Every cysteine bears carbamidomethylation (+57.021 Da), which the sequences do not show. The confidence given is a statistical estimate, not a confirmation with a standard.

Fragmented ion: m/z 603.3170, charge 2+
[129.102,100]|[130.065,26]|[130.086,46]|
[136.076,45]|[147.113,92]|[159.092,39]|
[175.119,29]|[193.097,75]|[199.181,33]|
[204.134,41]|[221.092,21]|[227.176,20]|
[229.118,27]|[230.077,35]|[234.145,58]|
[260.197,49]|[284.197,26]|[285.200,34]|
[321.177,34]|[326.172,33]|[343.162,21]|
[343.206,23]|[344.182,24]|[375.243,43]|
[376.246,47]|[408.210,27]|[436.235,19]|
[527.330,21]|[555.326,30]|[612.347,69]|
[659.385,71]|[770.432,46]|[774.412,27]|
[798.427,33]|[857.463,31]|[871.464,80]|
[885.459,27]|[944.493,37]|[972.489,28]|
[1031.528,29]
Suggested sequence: RGELVGWSSSK (confident)
Mods: none | Formula: C52H84N16O17 | Calculated monoisotopic mass: 1204.6200 Da | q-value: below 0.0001 | Protein's organism: Fusobacterium nucleatum | Residues whose order the peaks leave open: R1-V5
Fragment ions:
129.102 → y(1)-H2O
130.086 → y(1)-NH3
147.113 → y(1)
159.092 → Imm-W
234.145 → y(2)
321.177 → y(3)
408.210 → y(4)
527.330 → a(5)
555.326 → b(5)
612.347 → b(6)
770.432 → a(7)
798.427 → b(7)
857.463 → a(8)
885.459 → b(8)
944.493 → a(9)
972.489 → b(9)

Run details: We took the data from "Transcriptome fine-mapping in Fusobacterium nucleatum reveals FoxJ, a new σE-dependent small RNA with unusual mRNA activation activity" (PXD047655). This one is from Fusobacterium nucleatum subsp. nucleatum ATCC 23726. Experimental condition: strain: ATCC 23726; material: cells; genome: NZ_CP028109.1. Protease for the digest: trypsin. The peptide ions were fragmented by HCD; the mass spectrometer was Orbitrap Fusion.